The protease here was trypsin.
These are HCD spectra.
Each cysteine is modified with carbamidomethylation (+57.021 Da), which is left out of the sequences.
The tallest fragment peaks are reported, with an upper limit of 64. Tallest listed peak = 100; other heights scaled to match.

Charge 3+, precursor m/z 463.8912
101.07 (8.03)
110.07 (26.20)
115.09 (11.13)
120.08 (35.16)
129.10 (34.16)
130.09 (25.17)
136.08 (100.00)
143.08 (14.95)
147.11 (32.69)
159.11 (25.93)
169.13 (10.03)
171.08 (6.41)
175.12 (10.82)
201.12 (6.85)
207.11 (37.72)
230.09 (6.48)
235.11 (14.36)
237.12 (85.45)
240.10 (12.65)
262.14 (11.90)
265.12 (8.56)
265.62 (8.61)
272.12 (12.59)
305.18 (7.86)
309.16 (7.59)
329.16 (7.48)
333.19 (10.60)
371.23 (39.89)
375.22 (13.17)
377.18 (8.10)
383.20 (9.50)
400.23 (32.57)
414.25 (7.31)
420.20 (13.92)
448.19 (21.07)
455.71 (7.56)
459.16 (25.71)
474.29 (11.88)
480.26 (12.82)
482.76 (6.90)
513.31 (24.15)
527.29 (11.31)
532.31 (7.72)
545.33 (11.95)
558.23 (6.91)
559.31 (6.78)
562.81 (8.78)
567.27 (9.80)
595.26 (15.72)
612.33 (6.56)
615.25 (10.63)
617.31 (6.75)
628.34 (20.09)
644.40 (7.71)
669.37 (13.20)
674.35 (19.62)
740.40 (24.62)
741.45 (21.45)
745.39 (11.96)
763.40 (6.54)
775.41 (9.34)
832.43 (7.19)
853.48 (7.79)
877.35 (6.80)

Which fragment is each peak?
175.12,y1 +R
400.23,y3 +PQ
513.31,y4 +L
628.34,y5 +D
775.41,y6 +F
832.43,y7 +G
459.16,b4
230.09,b4++
558.23,b5 +V
615.25,b6 +G
877.35,b8 +FD
383.20,y3-NH3
101.07,immonium Q
110.07,immonium H
120.08,immonium F

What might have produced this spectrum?
HSSM(+15.99)VGFDLPQR [0.98]